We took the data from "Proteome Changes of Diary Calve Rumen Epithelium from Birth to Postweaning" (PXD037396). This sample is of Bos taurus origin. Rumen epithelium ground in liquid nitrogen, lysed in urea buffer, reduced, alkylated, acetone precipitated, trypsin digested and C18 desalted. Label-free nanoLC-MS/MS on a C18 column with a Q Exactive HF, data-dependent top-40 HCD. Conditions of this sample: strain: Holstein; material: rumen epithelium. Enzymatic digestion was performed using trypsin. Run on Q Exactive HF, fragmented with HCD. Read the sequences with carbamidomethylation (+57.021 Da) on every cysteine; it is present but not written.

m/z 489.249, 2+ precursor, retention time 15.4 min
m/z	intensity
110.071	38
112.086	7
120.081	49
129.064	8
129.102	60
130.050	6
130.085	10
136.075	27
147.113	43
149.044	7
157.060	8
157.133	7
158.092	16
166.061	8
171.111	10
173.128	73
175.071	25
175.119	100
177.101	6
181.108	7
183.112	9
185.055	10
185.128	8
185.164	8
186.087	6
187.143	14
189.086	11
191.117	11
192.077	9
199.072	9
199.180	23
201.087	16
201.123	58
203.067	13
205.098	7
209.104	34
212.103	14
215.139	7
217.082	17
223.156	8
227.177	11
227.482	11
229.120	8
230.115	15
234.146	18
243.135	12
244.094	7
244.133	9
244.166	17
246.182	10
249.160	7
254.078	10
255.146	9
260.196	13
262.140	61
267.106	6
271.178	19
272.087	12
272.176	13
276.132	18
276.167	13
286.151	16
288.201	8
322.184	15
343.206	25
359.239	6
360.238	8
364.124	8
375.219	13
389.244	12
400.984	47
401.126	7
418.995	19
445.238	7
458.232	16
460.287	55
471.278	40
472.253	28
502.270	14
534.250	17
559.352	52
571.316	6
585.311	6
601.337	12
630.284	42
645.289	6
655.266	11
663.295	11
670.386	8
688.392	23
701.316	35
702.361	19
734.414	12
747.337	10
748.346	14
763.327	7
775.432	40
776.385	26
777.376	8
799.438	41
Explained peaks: {"y1": 175.119, "y2": 276.167, "y3": 389.244, "y4": 460.287, "y5": 559.352, "y6": 688.392, "y7": 775.432, "b2": 203.067, "y1-NH3": 158.092, "y5-H2O++": 271.178, "y6-H2O": 670.386, "b2-H2O": 185.055, "b3-H2O": 272.087, "b4-H2O": 401.126, "a2": 175.071, "imm(R-NH3)": 112.086}
Proposed peptide: DSSEVALTR
Estimated confidence: confident, 99%
PTMs: none | Chemical formula: C39H68N12O17 | Monoisotopic mass: 976.4825 Da | Share of listed intensity explained: 22% | Bond coverage: 7 of 8 | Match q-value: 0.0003 | Protein match: Ladinin 1 (LAD1, A0A3S5ZP82) | Location: 323-331 | Protein's organism: Bos taurus